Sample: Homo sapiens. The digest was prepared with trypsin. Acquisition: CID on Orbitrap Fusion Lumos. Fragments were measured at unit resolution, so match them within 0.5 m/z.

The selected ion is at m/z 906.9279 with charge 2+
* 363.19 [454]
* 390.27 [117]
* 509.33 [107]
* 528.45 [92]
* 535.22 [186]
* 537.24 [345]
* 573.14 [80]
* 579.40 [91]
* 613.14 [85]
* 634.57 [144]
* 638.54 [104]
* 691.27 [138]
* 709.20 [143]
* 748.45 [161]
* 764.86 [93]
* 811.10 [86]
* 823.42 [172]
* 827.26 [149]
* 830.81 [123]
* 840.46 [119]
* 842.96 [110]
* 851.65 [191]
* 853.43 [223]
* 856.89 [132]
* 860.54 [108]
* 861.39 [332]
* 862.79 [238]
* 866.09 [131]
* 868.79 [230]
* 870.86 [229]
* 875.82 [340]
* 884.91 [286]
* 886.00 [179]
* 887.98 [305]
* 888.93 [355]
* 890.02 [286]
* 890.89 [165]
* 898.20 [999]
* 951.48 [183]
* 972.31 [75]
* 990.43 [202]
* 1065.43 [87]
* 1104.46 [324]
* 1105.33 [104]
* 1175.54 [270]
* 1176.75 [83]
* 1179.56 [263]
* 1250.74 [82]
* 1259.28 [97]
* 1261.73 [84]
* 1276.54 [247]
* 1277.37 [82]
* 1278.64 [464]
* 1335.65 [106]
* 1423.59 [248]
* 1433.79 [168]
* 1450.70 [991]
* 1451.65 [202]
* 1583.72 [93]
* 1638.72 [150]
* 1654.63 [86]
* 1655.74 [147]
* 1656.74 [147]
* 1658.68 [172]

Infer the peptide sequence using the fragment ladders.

Neutral precursor mass: 1811.841 Da, from m/z 906.9279 at charge 2+.

y ladder from the C-terminus, baseline water + proton = 19.018:
y ion 363.19: +344.17 = an unresolved gap
y ion 535.22: +172.03 = a gap that fits A + T, or D + G (order open)
y ion 748.45: +213.23 = a gap that fits G + R, or N + V (order open)
y ion 990.43: +241.98 = a gap that fits E + L/I, or N + Q (order open)
y ion 1104.46: +114.03 = N
y ion 1175.54: +71.08 = A
y ion 1276.54: +101.00 = T
y ion 1423.59: +147.05 = F
From: last y ion; to: whole peptide (MH+); difference: 389.26 = C(+57.02) with the terminal +229.16

b series, read from the N-terminus, starting from a proton (1.007):
b1 390.27: +389.26 = C(+57.02) with the terminal +229.16
b2 537.24: +146.97 = F
b ion 823.42: +286.18 = an unresolved gap
b ion 951.48: +128.06 = Q
b ion 1065.43: +113.95 = N
b ion 1179.56: +114.13 = N
b ion 1278.64: +99.08 = V
b ion 1335.65: +57.01 = G
b ion 1450.70: +115.05 = D
b ion 1638.72: +188.02 = a gap that fits G + M, or S + T (order open)
MH+ - H2O - last b ion: 156.12 = R

The steps fix [+229.1629]-C[+57.0215]FTANQNNVGD[188.02 Da]R, where a mass stands for residues that they leave open.

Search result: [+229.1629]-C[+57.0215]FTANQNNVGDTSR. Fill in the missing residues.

TS accounts for the 188.02 gap (calc. 188.080).
Calculated mass 1811.842 Da; observed 1811.841 Da.

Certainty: very high, 99%
Explained peaks: y3 = 363.19, y5 = 535.22, y7 = 748.45, y9 = 990.43, y10 = 1104.46, y11 = 1175.54, y12 = 1276.54, y13 = 1423.59, b1 = 390.27, b2 = 537.24, b5 = 823.42, b6 = 951.48, b7 = 1065.43, b8 = 1179.56, b9 = 1278.64, b10 = 1335.65, b11 = 1450.70, b13 = 1638.72, y9-H2O = 972.31, b4-H2O = 691.27, a2 = 509.33, precursor-H2O^2+ = 898.20, y10 isotope = 1105.33, y12 isotope = 1277.37, b11 isotope = 1451.65